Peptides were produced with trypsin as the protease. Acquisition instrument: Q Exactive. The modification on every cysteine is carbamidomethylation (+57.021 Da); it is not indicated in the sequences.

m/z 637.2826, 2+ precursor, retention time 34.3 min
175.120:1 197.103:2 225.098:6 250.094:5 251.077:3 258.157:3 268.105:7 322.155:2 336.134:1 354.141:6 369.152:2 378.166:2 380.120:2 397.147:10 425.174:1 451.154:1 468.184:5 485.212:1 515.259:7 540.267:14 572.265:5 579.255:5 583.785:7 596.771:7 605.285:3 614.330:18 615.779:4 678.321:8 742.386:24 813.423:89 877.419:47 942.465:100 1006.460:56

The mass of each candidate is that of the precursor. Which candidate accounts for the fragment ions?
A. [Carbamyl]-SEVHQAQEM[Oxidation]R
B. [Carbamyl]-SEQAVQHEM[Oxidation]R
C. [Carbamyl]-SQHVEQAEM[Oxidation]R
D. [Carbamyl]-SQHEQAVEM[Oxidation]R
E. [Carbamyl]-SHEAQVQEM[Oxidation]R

[Carbamyl]-SHEAQVQEM[Oxidation]R, labeled E.

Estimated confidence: probable
Ions assigned:
942.47,y(8)-CH4SO
813.42,y(7)-CH4SO
1006.46,y(8)
877.42,y(7)
742.39,y(6)-CH4SO
614.33,y(5)-CH4SO
540.27,y(9)-CH4SO(2+)
397.15,b(3)
678.32,y(5)
268.11,b(2)
515.26,y(4)-CH4SO
468.18,b(4)
579.26,y(4)
250.09,b(2)-H2O
572.27,y(9)(2+)
258.16,y(2)-CH4SO
605.29,precursor-CH4SO(2+)
322.16,y(2)
369.15,a(3)
175.12,y(1)